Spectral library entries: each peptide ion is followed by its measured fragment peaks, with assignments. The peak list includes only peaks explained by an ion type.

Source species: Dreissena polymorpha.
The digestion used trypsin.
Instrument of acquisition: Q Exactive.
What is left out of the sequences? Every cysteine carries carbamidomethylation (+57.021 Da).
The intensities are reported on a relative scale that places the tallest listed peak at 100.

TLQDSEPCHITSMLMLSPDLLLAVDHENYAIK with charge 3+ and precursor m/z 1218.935
(260.197,31)(y2)  (298.175,9)(int. LSP)  (300.118,10)(int. SPD)  (314.207,28)(y3-NH3)  (326.172,43)(b3-NH3)
(332.162,9)(int. SML)  (357.177,12)(int. LQD)  (439.255,30)(int. PDLL)  (608.334,10)(y5)  (737.387,9)(y6)
(741.822,14)(b13-H2O(2+))  (742.325,14)(b13-NH3(2+))  (750.834,14)(b13(2+))  (798.367,9)(b14-H2O(2+))  (807.372,15)(b14(2+))
(855.954,28)(y15(2+))  (874.450,63)(y7)  (971.456,10)(y8-H2O)  (989.464,63)(y8)  (1071.499,26)(y9-NH3)
(1088.542,64)(y9)  (1159.578,92)(y10)  (1181.540,36)(b10)  (1272.662,81)(y11)  (1282.590,27)(b11)
(1369.630,14)(b12)  (1385.741,28)(y12)  (1500.656,15)(b13)  (1613.745,53)(b14)  (1710.903,100)(y15)
(1797.917,48)(y16)  (1857.877,25)(b16)  (1926.890,28)(b17-H2O)  (1944.910,26)(b17)
Assignment confidence: very high

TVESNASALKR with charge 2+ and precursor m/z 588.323
(84.045,3)(imm. E-H2O)  (84.081,10)(imm. K-NH3)  (86.097,6)(imm. L/I)  (102.055,5)(imm. E)  (158.091,2)(y1-NH3)
(173.128,100)(a2)  (175.119,18)(y1)  (201.123,33)(b2)  (303.214,3)(y2)  (330.166,2)(b3)
(416.296,2)(y3)  (423.743,6)(y8(2+))  (479.258,7)(y9-H2O(2+))  (487.332,2)(y4)  (488.262,6)(y9(2+))
(574.368,11)(y5)  (645.403,10)(y6)  (759.449,11)(y7)  (829.448,2)(y8-NH3)  (846.479,27)(y8)
(957.508,7)(y9-H2O)  (958.503,9)(y9-NH3)  (975.520,48)(y9)
Assignment confidence: very high